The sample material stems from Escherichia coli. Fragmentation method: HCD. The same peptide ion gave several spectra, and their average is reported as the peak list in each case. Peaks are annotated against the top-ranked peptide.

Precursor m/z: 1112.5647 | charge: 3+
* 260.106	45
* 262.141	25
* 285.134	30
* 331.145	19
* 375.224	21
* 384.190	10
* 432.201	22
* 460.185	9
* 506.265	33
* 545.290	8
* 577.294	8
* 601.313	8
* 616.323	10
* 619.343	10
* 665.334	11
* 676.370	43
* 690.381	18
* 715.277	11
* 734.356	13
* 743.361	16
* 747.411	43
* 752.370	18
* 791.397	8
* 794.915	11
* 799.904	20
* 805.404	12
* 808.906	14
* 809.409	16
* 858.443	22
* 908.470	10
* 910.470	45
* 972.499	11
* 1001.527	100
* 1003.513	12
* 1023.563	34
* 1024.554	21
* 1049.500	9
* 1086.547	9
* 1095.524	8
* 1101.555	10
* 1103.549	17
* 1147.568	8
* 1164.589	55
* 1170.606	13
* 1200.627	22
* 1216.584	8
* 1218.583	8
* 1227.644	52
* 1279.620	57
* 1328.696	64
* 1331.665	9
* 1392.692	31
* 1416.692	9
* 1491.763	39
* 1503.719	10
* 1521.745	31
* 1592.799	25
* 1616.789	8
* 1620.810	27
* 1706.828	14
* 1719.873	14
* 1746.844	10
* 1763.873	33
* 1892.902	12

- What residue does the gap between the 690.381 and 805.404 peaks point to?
  The residue mass of aspartate (D) is 115.027, which matches the gap of 115.023.

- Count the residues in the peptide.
  Its length is 29 residues.

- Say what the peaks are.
  - 285.134: b2
- 432.201: b3
- 545.290: b4
- 577.294: y5
- 616.323: b5
- 665.334: b11++
- 690.381: y6
- 743.361: b13-H2O++
- 752.370: b13++
- 799.904: b14-H2O++
- 805.404: y7
- 808.906: b14++
- 809.409: b14++ isotope
- 858.443: b15++
- 908.470: y16-NH3++
- 972.499: b17++
- 1001.527: y9
- 1086.547: b19++
- 1101.555: b9
- 1147.568: y10-NH3
- 1164.589: y10
- 1216.584: b10
- 1279.620: y11
- 1392.692: y12
- 1416.692: b12
- 1503.719: b13
- 1521.745: y13
- 1616.789: b14
- 1620.810: y14
- 1719.873: y15

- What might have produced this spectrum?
  FHFIADKQNDISSIVVELDYPVDISEVSR
Chance of being right: 99%

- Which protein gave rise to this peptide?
  Zinc chaperone YjiA (yjiA, P24203), residues 214 to 242.